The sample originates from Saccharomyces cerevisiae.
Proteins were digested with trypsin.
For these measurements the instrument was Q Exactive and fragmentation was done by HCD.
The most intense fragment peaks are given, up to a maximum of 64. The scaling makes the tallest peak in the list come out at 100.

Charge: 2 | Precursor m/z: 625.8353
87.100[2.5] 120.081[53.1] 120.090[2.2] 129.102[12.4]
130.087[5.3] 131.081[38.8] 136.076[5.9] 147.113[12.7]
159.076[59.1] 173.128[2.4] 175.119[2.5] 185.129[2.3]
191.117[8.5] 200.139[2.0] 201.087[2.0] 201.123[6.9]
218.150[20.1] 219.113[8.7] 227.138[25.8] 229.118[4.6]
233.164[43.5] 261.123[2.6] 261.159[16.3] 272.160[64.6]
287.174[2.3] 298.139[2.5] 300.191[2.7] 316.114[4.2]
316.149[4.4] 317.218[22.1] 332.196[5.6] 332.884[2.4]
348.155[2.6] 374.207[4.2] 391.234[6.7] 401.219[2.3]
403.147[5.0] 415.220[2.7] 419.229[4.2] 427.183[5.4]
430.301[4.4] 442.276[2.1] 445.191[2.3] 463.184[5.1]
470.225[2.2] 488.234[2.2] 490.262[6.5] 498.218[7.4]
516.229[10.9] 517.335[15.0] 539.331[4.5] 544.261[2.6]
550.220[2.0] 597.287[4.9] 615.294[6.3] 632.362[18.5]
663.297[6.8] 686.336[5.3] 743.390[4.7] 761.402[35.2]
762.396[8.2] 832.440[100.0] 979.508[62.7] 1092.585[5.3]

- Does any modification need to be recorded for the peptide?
  No, none.

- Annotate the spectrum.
  147.11,y1
218.15,y2
317.22,y3
430.30,y4
517.34,y5
632.36,y6
761.40,y7
832.44,y8
979.51,y9
1092.59,y10
159.08,b2
272.16,b3
419.23,b4
490.26,b5
129.10,y1-18
130.09,y1-17
200.14,y2-18
201.12,y2-17
300.19,y3-17
743.39,y7-18
401.22,b4-18
131.08,a2
391.23,a4
185.13,int AL
191.12,int FA-28
201.09,int AE
219.11,int FA
233.16,int LF-28
261.16,int LF
298.14,int DSL-18
316.11,int AED
316.15,int DSL
332.20,int ALF
348.16,int FAE
403.15,int AEDS
415.22,int DSLV
445.19,int EDSL
463.18,int FAED
120.08,immonium F

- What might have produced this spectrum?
  SALFAEDSLVAK
Confidence: very strong, 99%
Alternatives: none in contention

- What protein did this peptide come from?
  N-alpha-acetyltransferase NAT5 (NAT5, Q08689), residues 37 to 48.